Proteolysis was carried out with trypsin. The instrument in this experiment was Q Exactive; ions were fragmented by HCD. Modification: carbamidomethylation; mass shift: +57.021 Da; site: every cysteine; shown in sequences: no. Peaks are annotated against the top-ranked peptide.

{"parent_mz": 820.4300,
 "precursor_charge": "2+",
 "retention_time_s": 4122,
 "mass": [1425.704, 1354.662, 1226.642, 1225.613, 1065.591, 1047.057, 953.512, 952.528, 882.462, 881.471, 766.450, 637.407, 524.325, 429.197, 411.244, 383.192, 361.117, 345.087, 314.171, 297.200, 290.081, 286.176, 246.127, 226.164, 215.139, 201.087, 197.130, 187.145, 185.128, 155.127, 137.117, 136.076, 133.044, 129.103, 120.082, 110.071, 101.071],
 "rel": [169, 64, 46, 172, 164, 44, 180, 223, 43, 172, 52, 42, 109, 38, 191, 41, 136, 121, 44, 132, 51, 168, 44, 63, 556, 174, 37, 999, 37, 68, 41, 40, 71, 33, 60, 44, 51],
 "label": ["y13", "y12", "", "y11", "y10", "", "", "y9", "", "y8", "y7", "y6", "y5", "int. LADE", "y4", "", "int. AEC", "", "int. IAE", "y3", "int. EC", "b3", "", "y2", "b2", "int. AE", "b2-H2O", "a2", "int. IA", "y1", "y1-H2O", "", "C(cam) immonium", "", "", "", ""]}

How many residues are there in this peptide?
A total of 15 residues.

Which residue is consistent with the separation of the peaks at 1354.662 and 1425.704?
The difference is 71.042, which corresponds to alanine (A), residue mass 71.037.

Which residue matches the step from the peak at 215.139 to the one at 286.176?
They sit 71.037 apart, and that matches alanine (A) (residue mass 71.037).

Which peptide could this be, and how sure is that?
TIAECLADELINAAK[+8.0142] - 0.99

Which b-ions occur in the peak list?
b2 and b3.

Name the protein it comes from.
Small ribosomal subunit protein uS7 (RPS5, P46782, Homo sapiens), residues 168 to 182.

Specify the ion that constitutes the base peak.
At m/z 187.145: a2, corresponding to the first 2 residues (TI), charge 1+, minus CO.